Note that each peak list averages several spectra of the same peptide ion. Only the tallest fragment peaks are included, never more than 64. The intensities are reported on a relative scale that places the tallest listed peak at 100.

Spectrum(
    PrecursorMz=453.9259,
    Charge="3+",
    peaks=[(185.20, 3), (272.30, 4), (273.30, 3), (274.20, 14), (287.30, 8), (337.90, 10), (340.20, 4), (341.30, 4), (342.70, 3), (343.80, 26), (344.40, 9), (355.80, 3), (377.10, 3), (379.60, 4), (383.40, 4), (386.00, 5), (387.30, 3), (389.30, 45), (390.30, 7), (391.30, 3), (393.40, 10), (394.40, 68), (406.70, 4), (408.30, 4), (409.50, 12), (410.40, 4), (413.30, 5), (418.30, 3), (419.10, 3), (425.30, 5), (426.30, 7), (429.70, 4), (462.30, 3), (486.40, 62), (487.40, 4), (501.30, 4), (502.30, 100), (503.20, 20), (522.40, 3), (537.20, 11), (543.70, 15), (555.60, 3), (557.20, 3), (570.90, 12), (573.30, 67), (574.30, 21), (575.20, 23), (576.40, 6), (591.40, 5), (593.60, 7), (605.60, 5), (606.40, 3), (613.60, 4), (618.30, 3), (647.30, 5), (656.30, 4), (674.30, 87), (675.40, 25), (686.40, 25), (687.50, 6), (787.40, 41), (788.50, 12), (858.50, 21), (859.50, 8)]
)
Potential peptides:
1. FGADALVLALDVR | confident, 99%
Elemental formula: C62H102N16O18 | Share of listed intensity explained: 79% | From protein: 1-(5-phosphoribosyl)-5-[(5-phosphoribosylamino)methylideneamino] imidazole-4-carboxamide isomerase (hisA, P10371)
Matched peaks: 274.20 -> y2, 389.30 -> y3, 502.30 -> y4, 573.30 -> y5, 686.40 -> y6, 343.80 -> y6++, 393.40 -> y7++, 462.30 -> b5, 575.20 -> b6, 674.30 -> b7, 337.90 -> b7++, 787.40 -> b8, 394.40 -> b8++, 858.50 -> b9, 429.70 -> b9++, 486.40 -> b10++, 543.70 -> b11++, 656.30 -> b7-H2O, 390.30 -> y3 isotope, 503.20 -> y4 isotope, 574.30 -> y5 isotope, 675.40 -> b7 isotope, 687.50 -> y6 isotope, 788.50 -> b8 isotope, 859.50 -> b9 isotope

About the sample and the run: Source organism: Escherichia coli. Method used for fragmentation: CID. The fragment scans are low resolution (about ±0.5 m/z).